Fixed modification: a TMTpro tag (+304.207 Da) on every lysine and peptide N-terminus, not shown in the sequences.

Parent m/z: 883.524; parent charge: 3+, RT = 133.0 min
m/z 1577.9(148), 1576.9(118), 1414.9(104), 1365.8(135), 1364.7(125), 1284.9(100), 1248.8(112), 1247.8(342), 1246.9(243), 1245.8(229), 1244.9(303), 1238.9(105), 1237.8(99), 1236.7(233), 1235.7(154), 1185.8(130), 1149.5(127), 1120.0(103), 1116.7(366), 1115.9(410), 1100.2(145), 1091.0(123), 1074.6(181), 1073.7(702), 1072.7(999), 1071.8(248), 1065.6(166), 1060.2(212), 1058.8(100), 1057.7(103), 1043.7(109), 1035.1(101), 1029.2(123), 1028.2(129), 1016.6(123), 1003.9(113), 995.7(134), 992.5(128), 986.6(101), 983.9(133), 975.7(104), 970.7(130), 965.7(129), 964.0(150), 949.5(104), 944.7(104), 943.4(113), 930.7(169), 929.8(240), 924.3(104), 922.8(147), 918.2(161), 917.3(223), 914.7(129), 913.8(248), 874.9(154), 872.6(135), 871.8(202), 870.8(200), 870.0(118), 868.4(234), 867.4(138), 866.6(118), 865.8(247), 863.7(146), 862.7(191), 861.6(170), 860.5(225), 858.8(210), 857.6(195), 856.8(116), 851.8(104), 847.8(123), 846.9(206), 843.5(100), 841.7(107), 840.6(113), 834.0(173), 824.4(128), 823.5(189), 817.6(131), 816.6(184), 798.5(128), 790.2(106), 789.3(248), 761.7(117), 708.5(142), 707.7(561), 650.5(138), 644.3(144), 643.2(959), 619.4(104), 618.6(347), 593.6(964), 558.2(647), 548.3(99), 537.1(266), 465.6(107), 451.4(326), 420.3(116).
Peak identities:
mz,ion
451.4,y1 +K
650.5,y3 +AQ
975.7,y6 +DPI
1072.7,y7 +P
1235.7,y8 +Y
618.6,y8^2
1364.7,y9 +E
917.3,y14^2
816.6,b5
929.8,b6 +I
1057.7,b7 +Q
558.2,b8^2 +G
1185.8,b9 +A
593.6,b9^2
1284.9,b10 +V
643.2,b10^2
707.7,b11^2 +E
1576.9,b12 +Y
789.3,b12^2
860.5,y5 or y13^2
930.7,b6+i
1073.7,y7+i
Putative IDs:
1. VLVTVIQGAVEYPDPIAQK, very strong, 99%
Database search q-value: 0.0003 | Protein: Exportin-T (XPOT, O43592) | Species: Homo sapiens | Residues whose order the peaks leave open: V1-V5, D14-I16, A17-Q18

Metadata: The sample material stems from Homo sapiens. Conditions of this sample: strain: HEK293T; material: cultured cells; extract: AHA-labelled newly synthesized proteins, streptavidin enrichment. Digestion protease: trypsin. Spectra were acquired by CID fragmentation; the instrument was Orbitrap Fusion Lumos. Expect fragment mass errors of up to 0.5 m/z.